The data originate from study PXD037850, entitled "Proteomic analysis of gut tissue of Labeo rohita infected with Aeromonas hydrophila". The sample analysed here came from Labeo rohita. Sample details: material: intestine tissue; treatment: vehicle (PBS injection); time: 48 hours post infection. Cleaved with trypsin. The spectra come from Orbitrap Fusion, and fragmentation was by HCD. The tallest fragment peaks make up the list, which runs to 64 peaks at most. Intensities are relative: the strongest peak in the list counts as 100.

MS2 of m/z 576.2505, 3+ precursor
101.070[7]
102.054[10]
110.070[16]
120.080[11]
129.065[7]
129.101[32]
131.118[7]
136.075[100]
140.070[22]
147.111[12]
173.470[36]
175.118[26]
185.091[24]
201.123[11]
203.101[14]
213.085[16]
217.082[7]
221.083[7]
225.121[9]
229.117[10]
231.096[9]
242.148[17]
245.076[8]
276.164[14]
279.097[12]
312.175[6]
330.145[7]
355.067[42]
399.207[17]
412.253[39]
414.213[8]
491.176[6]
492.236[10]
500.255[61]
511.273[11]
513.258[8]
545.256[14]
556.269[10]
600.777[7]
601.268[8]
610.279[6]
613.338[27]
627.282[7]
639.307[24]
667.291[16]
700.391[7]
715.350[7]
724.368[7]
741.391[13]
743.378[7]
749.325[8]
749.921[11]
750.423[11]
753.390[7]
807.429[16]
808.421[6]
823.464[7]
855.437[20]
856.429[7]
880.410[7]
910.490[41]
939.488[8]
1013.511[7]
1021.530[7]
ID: ETYDESM(+15.99)NQITSHR - secure
Mods: oxidation on M7; Molecular formula: C69H107N21O29S; Calculated monoisotopic mass: 1725.7264 Da; Intensity explained: 41%; Order not shown by the fragments: E1-T2, D4-E5, S6-M7
Identified fragments:
101.070[7] immonium Q
102.054[10] a1
110.070[16] immonium H
120.080[11] n/a
129.065[7] n/a
129.101[32] n/a
131.118[7] n/a
136.075[100] immonium Y
140.070[22] n/a
147.111[12] n/a
173.470[36] n/a
175.118[26] y1
185.091[24] n/a
201.123[11] n/a
203.101[14] a2
213.085[16] b2-H2O
217.082[7] n/a
221.083[7] n/a
225.121[9] n/a
229.117[10] n/a
231.096[9] b2
242.148[17] n/a
245.076[8] n/a
276.164[14] n/a
279.097[12] n/a
312.175[6] y2
330.145[7] n/a
355.067[42] n/a
399.207[17] y3
412.253[39] n/a
414.213[8] n/a
491.176[6] b4-H2O
492.236[10] n/a
500.255[61] y4
511.273[11] n/a
513.258[8] y9-CH4SO++
545.256[14] y9++
556.269[10] n/a
600.777[7] y10-H2O++
601.268[8] y10-NH3++
610.279[6] n/a
613.338[27] y5
627.282[7] n/a
639.307[24] n/a
667.291[16] y11++
700.391[7] n/a
715.350[7] n/a
724.368[7] y6-NH3
741.391[13] y6
743.378[7] n/a
749.325[8] n/a
749.921[11] n/a
750.423[11] n/a
753.390[7] n/a
807.429[16] n/a
808.421[6] n/a
823.464[7] n/a
855.437[20] y7
856.429[7] n/a
880.410[7] n/a
910.490[41] n/a
939.488[8] n/a
1013.511[7] n/a
1021.530[7] n/a